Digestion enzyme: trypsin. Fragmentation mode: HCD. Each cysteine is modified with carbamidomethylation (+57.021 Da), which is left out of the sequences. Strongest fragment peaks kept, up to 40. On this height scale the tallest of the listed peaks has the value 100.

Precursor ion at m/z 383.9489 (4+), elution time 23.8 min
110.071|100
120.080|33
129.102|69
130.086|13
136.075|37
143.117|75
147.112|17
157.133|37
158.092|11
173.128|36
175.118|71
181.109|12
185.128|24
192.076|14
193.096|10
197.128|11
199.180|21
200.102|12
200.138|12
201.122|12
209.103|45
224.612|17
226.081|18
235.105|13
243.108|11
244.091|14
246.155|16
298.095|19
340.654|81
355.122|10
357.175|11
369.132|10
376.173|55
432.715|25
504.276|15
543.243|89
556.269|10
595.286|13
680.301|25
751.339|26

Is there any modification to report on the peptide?
No, none to report.

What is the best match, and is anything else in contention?
LAQNELIAHCHAR
P(correct): 0.99
Other candidates: none

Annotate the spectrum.
110.071: imm. H; 157.133: a2+; 158.092: y1-NH3+; 175.118: y1+; 181.109: AH-CO internal; 185.128: b2+; 200.102: AQ internal; 209.103: AH internal; 226.081: NE-H2O internal; 243.108: QN internal; 244.091: NE internal; 246.155: y2+; 298.095: HC internal; 340.654: y5++; 357.175: NEL internal; 369.132: AHC internal; 376.173: y6++; 432.715: y7++; 543.243: y4+; 556.269: b5+; 680.301: y5+; 751.339: y6+

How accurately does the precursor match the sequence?
From the calculated m/z, 383.9492, an error of -0.8 ppm follows.

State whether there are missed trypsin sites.
Zero.

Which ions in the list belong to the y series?
y1, y2, y4, y5, y6 and y7.